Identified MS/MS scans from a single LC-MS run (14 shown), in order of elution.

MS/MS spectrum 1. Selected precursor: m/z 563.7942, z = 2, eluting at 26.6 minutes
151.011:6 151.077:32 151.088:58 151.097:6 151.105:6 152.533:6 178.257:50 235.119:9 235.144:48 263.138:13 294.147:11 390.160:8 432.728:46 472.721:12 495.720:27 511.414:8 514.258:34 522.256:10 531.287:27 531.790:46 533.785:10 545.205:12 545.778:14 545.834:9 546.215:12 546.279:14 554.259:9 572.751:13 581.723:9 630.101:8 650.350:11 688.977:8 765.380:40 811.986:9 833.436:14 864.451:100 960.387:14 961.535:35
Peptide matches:
* VYVDKVEKM[Oxidation] [99%]
Modifications: oxidation on M9; Theoretical neutral mass: 1125.5740 Da; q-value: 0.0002; Source protein: Angiomotin (AMOT, Q4VCS5); Residues the ladder does not order: V6-E7
Explained peaks:
- y2, 294.147
- y4, 522.256
- y5, 650.350
- y6, 765.380
- y7, 864.451
- y7++, 432.728
- y8++, 514.258
- b2, 263.138
- b7, 833.436
- b8, 961.535
- a2, 235.144
- precursor-CH4SO++, 531.790

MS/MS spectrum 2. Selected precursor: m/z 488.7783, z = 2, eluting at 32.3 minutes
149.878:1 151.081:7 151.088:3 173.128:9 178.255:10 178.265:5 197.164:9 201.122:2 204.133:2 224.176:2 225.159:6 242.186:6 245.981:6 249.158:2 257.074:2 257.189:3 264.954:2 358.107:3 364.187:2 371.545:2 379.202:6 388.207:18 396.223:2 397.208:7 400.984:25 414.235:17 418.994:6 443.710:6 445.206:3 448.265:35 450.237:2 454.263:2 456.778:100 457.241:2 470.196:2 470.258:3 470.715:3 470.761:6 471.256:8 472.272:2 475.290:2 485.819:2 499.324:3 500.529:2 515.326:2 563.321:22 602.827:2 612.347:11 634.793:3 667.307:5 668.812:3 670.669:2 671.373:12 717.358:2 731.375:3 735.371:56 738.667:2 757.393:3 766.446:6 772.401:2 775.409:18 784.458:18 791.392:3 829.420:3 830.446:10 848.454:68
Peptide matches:
* KLGDIM[Oxidation]GVK [99%]
Modifications: oxidation on M6; Theoretical neutral mass: 975.5423 Da; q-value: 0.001; Source protein: Pre-mRNA-splicing factor ATP-dependent RNA helicase PRP16 (DHX38, Q92620); Residues the ladder does not order: G3-D4, M6-G7
Explained peaks:
- y4, 450.237
- y5, 563.321
- y7, 735.371
- y8, 848.454
- b2, 242.186
- b4, 414.235
- b7, 731.375
- b8, 830.446
- y5-CH4SO, 499.324
- y7-CH4SO, 671.373
- y7-H2O, 717.358
- y8-CH4SO, 784.458
- b2-H2O, 224.176
- b2-NH3, 225.159
- b4-H2O, 396.223
- b4-NH3, 397.208
- b8-CH4SO, 766.446
- precursor-CH4SO++, 456.778

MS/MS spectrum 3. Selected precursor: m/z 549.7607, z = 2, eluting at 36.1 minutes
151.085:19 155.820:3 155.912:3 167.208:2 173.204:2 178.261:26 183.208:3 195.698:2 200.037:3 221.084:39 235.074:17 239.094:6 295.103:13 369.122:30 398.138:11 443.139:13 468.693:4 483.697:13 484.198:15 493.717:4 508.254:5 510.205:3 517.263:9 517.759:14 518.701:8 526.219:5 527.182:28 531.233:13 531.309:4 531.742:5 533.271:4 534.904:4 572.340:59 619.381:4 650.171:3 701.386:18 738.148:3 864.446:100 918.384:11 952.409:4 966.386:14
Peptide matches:
* SM[Oxidation]YEPGSALK [90%]
Modifications: oxidation on M2; Theoretical neutral mass: 1097.5063 Da; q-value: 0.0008; Source protein: ARF GTPase-activating protein GIT1 (GIT1, Q9Y2X7); Residues the ladder does not order: S1-M2, P5-L9
Explained peaks:
- y6, 572.340
- y7, 701.386
- y8, 864.446
- b2, 235.074
- b3, 398.138
- b4, 527.182
- b9, 952.409
- precursor-CH4SO++, 517.759

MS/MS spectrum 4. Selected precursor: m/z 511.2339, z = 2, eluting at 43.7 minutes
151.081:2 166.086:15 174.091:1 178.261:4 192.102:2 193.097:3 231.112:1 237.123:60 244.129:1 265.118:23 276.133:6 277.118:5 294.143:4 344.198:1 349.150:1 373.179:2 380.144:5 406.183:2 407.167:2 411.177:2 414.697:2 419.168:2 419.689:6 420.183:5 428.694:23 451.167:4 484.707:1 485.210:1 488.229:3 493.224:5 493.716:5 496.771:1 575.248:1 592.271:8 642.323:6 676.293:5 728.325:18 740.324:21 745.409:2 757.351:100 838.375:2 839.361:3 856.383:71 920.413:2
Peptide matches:
* TYDKGYQF [99%]
Modifications: none; Theoretical neutral mass: 1020.4553 Da; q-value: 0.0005; Source protein: Peroxisomal targeting signal 1 receptor (PEX5, P50542); Residues the ladder does not order: K4-Y6
Explained peaks:
- y1, 166.086
- y2, 294.143
- y5, 642.323
- y6, 757.351
- y7, 920.413
- b2, 265.118
- b3, 380.144
- b6, 728.325
- b7, 856.383
- b7++, 428.694
- y2-H2O, 276.133
- y2-NH3, 277.118
- y6-NH3, 740.324
- b7-H2O, 838.375
- b7-NH3, 839.361
- b7-H2O++, 419.689
- b7-NH3++, 420.183
- a2, 237.123
- DK internal, 244.129
- GYQ internal, 349.150

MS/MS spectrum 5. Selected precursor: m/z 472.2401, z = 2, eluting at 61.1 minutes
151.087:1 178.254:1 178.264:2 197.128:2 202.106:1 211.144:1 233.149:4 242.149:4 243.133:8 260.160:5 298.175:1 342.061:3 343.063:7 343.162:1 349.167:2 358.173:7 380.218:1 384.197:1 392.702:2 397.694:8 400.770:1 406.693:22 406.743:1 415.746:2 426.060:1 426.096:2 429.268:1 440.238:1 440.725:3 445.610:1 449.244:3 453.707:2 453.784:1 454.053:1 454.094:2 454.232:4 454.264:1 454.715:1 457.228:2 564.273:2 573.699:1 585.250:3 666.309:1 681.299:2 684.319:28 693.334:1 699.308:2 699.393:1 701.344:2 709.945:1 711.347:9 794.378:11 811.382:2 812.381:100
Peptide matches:
* IPSEQEQL [85%]
* another sequence or form [15%]
Modifications: none; Theoretical neutral mass: 942.4658 Da; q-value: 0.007; Source protein: Regulator of nonsense transcripts 1 (UPF1, Q92900); Residues the ladder does not order: I1-P2, E4-E6
Explained peaks:
- y2, 260.160
- b2, 211.144
- b3, 298.175
- b6, 684.319
- b7, 812.381
- y2-H2O, 242.149
- y2-NH3, 243.133
- b6-H2O, 666.309

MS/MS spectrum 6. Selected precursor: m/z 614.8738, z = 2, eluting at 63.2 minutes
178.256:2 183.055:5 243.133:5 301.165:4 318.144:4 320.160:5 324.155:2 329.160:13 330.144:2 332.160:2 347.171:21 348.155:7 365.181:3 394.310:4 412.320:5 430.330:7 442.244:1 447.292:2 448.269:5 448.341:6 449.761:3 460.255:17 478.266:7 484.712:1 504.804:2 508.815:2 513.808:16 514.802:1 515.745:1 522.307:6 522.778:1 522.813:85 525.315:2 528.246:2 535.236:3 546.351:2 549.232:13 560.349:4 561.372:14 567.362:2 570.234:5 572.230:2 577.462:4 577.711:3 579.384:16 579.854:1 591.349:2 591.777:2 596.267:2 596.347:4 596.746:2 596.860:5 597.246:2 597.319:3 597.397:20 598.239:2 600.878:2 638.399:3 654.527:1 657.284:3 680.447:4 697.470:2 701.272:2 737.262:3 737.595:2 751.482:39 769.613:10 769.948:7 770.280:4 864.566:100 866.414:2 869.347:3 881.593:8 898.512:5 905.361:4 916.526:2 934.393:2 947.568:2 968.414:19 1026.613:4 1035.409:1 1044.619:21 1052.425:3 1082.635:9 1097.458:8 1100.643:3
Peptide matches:
* IPRASLLLSKM [85%]
* another sequence or form [15%]
Modifications: none; Theoretical neutral mass: 1227.7373 Da; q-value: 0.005; Source protein: AP-5 complex subunit zeta-1 (AP5Z1, O43299); Residues the ladder does not order: I1-S5, S9-M11
Explained peaks:
- y3, 365.181
- y4, 478.266
- y5, 591.349
- b5, 525.315
- b6, 638.399
- b7, 751.482
- b8, 864.566
- y3-H2O, 347.171
- y3-NH3, 348.155
- y4-H2O, 460.255

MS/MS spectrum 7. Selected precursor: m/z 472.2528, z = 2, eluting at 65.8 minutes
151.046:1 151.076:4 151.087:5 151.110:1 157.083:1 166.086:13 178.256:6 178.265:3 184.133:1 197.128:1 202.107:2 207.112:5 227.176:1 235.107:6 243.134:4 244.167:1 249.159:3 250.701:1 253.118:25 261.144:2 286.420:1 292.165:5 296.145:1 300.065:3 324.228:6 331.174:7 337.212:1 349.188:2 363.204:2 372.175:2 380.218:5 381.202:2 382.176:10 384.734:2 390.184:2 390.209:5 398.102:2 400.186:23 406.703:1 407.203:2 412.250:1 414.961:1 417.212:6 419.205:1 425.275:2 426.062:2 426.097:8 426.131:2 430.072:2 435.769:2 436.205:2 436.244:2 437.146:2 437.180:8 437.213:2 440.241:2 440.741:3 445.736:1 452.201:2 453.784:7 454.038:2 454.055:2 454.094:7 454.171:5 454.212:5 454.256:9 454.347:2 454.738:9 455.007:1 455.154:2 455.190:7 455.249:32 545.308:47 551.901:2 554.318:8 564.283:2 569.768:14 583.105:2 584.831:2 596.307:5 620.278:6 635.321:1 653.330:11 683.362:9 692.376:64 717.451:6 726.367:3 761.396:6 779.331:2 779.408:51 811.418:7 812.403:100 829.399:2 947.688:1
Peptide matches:
* LPLTEEEL [98%]
Modifications: none; Theoretical neutral mass: 942.4910 Da; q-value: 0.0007; Source protein: Perilipin-2 (PLIN2, Q99541); Residues the ladder does not order: L1-L3
Explained peaks:
- y2, 261.144
- y3, 390.184
- y5, 620.278
- b3, 324.228
- b4, 425.275
- b5, 554.318
- b6, 683.362
- b7, 812.403
- y2-H2O, 243.134
- y3-H2O, 372.175
Another precursor seems to contribute: KYGPVFSF/2 at m/z 472.75, with y1 166.086, y2 253.118, b2 292.165, b3 349.188, y3 400.186, b5 545.308, y5 596.307, y6 653.330, b6 692.376, b7 779.408

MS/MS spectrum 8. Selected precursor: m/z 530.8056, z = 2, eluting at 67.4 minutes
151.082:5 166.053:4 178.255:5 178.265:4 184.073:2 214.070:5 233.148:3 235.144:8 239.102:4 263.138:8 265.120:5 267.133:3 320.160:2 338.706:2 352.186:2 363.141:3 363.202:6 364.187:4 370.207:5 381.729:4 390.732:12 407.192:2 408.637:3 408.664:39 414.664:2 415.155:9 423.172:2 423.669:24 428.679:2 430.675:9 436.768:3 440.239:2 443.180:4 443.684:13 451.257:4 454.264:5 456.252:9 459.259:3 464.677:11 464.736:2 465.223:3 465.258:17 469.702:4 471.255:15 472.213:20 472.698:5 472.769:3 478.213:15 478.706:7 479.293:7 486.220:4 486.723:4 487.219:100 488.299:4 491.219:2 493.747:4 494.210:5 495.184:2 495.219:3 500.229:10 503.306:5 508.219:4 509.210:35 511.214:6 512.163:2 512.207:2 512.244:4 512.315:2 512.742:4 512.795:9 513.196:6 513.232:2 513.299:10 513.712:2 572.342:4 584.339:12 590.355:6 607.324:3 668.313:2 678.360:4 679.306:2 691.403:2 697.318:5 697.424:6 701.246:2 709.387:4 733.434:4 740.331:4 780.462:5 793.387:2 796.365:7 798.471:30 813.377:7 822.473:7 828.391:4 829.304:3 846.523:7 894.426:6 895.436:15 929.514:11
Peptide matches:
* VYTLLTTHL [99%]
Modifications: none; Theoretical neutral mass: 1059.5964 Da; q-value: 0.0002; Source protein: Type 2 DNA topoisomerase 6 subunit B-like (TOP6BL, Q8N6T0); Residues the ladder does not order: V1-Y2, T7-H8
Explained peaks:
- y3, 370.207
- y4, 471.255
- y5, 584.339
- y6, 697.424
- y7, 798.471
- b2, 263.138
- b3, 364.187
- b5, 590.355
- b6, 691.403
- b8, 929.514
- b8++, 465.258
- y7-H2O, 780.462
- y7-H2O++, 390.732
- b4-H2O, 459.259
- b5-H2O, 572.342
- b8-H2O++, 456.252
- a2, 235.144

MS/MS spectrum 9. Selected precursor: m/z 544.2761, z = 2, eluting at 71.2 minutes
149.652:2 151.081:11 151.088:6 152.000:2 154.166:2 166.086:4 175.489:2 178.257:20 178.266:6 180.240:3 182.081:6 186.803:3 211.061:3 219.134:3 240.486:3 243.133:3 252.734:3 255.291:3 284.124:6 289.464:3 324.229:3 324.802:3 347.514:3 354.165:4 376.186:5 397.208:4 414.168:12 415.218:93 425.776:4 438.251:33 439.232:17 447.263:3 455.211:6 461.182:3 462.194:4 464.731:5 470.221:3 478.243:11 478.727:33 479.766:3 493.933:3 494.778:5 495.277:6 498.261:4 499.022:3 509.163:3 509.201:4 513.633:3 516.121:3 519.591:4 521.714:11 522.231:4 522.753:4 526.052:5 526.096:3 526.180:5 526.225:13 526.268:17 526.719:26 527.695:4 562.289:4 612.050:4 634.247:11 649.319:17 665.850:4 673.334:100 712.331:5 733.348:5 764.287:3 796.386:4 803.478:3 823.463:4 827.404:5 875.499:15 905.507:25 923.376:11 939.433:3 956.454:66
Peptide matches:
* KYFSFPGEL [99%]
Modifications: none; Theoretical neutral mass: 1086.5386 Da; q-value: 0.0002; Residues the ladder does not order: K1-Y2, P6-G7
Explained peaks:
- y4, 415.218
- y5, 562.289
- y6, 649.319
- y7, 796.386
- b3, 439.232
- b4, 526.268
- b5, 673.334
- b7, 827.404
- b8, 956.454
- b8++, 478.727
- y2-H2O, 243.133
- y4-H2O, 397.208
- b8-NH3, 939.433
- b8-NH3++, 470.221
- PGE internal, 284.124

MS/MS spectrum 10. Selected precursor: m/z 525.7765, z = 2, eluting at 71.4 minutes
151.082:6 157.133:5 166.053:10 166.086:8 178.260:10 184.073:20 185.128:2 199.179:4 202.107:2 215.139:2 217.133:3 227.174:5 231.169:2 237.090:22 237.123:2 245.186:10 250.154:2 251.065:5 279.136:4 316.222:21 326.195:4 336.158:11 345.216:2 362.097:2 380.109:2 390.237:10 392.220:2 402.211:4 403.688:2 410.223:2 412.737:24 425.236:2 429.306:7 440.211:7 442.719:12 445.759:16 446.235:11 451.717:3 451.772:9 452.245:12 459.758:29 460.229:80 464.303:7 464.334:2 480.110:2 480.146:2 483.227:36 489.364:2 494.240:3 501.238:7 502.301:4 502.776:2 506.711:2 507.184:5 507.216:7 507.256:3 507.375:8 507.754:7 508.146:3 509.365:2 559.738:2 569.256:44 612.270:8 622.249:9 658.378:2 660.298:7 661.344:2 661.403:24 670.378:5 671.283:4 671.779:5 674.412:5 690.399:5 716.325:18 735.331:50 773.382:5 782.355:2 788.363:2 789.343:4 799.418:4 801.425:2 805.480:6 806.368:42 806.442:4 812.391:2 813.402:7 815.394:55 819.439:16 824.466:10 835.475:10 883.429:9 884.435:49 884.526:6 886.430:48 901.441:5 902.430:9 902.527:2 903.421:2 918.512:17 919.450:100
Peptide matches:
* TYQNDIALI [99%]
Modifications: none; Theoretical neutral mass: 1049.5393 Da; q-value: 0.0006; Source protein: Complement factor I (CFI, P05156); Residues the ladder does not order: T1-Q3
Explained peaks:
- y2, 245.186
- y3, 316.222
- y4, 429.306
- y6, 658.378
- b4, 507.216
- b5, 622.249
- b6, 735.331
- b7, 806.368
- b8, 919.450
- y2-H2O, 227.174
- b7-H2O, 788.363
- b7-NH3, 789.343
- b8-H2O, 901.441
- b8-NH3, 902.430
- a2, 237.123
Another precursor seems to contribute: DPNLEFVAM[Oxidation]/2 at m/z 526.24, with y1 166.053, y2 237.090, y3 336.158, b4 440.211, y4 483.227, b5 569.256, y5 612.270, b6 716.325, b7 815.394, b8 886.430

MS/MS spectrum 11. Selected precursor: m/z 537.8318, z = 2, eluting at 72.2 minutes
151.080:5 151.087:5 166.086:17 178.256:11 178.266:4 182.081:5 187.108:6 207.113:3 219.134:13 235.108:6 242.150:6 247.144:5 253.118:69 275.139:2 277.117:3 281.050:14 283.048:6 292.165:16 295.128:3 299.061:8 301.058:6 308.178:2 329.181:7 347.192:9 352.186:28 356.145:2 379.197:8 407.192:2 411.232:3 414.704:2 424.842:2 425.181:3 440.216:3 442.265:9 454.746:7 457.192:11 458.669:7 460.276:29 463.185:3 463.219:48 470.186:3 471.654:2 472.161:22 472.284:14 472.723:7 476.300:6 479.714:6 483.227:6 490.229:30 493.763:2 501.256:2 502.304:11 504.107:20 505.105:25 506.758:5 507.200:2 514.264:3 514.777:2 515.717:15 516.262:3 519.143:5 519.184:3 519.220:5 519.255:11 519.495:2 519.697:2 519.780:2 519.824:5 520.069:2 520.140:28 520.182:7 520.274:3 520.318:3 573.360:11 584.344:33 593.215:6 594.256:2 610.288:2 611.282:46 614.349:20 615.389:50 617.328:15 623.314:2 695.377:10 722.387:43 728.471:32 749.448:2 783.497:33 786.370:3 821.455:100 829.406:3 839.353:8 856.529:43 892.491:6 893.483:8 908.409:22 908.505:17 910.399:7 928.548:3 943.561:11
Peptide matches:
* KYPLLLQSI [99%]
Modifications: none; Theoretical neutral mass: 1073.6485 Da; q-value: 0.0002; Source protein: Rho guanine nucleotide exchange factor 1 (ARHGEF1, Q92888); Residues the ladder does not order: K1-Y2, P3-L4
Explained peaks:
- y2, 219.134
- y3, 347.192
- y4, 460.276
- y5, 573.360
- y7, 783.497
- b2, 292.165
- b4, 502.304
- b5, 615.389
- b6, 728.471
- b7, 856.529
- b8, 943.561
- b8++, 472.284
- y3-H2O, 329.181
- y4-H2O, 442.265
- y8-H2O, 928.548
- b2-NH3, 275.139
Another precursor seems to contribute: KYSPFVVSF/2 at m/z 537.29, with y1 166.086, y2 253.118, y3 352.186, b3 379.197, b5 623.314, y6 695.377, b6 722.387, b7 821.455

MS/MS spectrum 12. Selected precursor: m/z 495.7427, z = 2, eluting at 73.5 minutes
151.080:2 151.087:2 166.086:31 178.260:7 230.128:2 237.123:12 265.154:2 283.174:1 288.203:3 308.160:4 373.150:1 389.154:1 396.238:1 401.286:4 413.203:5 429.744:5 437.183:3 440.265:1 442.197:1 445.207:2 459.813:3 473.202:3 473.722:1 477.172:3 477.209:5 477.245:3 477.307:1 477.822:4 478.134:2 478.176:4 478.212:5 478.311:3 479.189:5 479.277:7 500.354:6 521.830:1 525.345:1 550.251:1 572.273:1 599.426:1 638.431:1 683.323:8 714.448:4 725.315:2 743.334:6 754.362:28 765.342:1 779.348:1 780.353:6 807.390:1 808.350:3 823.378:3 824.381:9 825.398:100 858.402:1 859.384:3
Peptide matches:
* LPDEDLAAF [90%]
* LEDDPLAAF [10%]
Another sequence also explains some of the peaks.
Modifications: none; Theoretical neutral mass: 989.4706 Da; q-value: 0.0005; Source protein: Constitutive coactivator of PPAR-gamma-like protein 2 (FAM120C, Q9NX05); Residues the ladder does not order: L1-L6
Explained peaks for the leading candidate:
- y1, 166.086
- y2, 237.123
- y3, 308.160
- b6, 683.323
- b7, 754.362
- b8, 825.398
- y8-H2O, 859.384
- b8-H2O, 807.390

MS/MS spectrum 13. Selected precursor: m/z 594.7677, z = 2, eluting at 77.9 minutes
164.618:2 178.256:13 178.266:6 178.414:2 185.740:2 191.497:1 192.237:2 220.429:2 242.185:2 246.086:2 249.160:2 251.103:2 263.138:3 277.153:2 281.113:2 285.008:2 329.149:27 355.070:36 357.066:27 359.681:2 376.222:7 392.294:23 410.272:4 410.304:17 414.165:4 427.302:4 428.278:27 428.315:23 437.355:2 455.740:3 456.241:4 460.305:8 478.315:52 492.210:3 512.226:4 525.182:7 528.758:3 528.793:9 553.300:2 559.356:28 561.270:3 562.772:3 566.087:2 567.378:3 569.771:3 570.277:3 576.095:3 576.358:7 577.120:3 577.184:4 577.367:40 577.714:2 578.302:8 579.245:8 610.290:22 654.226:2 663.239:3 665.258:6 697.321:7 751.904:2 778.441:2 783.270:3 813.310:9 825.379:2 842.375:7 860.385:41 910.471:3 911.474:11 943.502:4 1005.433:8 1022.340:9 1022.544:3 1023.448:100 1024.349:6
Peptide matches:
* VYLSM[Oxidation]SYYF [99%]
Modifications: oxidation on M5; Theoretical neutral mass: 1187.5209 Da; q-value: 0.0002; Source protein: Ferritin heavy chain (FTH1, P02794); Residues the ladder does not order: V1-Y2, S4-M5
Explained peaks:
- y2, 329.149
- y3, 492.210
- y4, 579.245
- y6, 813.310
- b2, 263.138
- b3, 376.222
- b5, 610.290
- b6, 697.321
- b7, 860.385
- b8, 1023.448
- b7-H2O, 842.375
- b8-H2O, 1005.433
- SYY internal, 414.165

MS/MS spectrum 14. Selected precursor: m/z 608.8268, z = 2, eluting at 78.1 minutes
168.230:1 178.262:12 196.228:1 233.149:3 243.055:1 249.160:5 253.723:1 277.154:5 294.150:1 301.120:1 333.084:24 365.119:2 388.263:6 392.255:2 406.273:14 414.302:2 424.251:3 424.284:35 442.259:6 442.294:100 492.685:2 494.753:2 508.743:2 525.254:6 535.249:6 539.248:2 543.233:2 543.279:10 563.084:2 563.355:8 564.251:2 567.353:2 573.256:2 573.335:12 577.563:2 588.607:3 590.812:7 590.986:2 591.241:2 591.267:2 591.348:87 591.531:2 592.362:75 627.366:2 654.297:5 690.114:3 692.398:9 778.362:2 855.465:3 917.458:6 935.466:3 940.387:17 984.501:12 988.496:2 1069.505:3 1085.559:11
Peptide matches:
* LPAPALEYETL [90%]
Modifications: none; Theoretical neutral mass: 1215.6387 Da; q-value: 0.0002; Source protein: Dystonin (DST, Q03001); Residues the ladder does not order: L1-A3, P4-L6
Explained peaks:
- y2, 233.149
- y4, 525.254
- y5, 654.297
- y8, 935.466
- b6, 563.355
- b7, 692.398
- b8, 855.465
- b9, 984.501
- b10, 1085.559
- y8-H2O, 917.458
- y9-H2O, 988.496

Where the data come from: This one is from Homo sapiens. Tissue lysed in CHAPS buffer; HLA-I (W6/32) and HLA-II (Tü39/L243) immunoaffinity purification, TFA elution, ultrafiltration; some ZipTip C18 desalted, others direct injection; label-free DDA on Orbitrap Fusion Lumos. Sample conditions: material: brain tumor tissue; clinical group: medulloblastoma; extract: HLA class I immunoprecipitation (W6/32). The samples were not digested with a protease. Instrument: Orbitrap Fusion Lumos (fragmentation by CID).